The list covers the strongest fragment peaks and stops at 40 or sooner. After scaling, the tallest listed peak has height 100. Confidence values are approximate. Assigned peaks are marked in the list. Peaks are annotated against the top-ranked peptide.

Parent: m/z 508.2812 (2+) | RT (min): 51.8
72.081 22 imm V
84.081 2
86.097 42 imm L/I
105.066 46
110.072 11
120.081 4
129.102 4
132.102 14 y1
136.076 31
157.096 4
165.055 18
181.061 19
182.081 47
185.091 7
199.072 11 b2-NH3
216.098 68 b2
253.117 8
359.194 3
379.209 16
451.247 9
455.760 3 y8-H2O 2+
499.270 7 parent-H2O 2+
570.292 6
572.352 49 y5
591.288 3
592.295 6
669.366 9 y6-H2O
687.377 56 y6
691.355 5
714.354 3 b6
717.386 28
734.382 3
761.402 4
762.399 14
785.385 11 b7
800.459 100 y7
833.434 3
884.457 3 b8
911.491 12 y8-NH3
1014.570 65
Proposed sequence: SQIDNRAVL
Confidence in the match: 0.99
Modified residues: none; Molecular formula: C42H74N14O15; Error: +2.0 ppm; Cleavages seen: 6 of 8; Source protein: F-box/LRR-repeat protein 4 (FBXL4, Q9UKA2); Observed mass: 1014.548 Da

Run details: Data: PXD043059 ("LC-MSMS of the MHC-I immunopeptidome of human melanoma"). The sample originates from Homo sapiens. Sample details: extract: MHC class I immunoprecipitated peptides. No digest: the peptides were measured without adding a protease. The instrument in this experiment was orbitrap.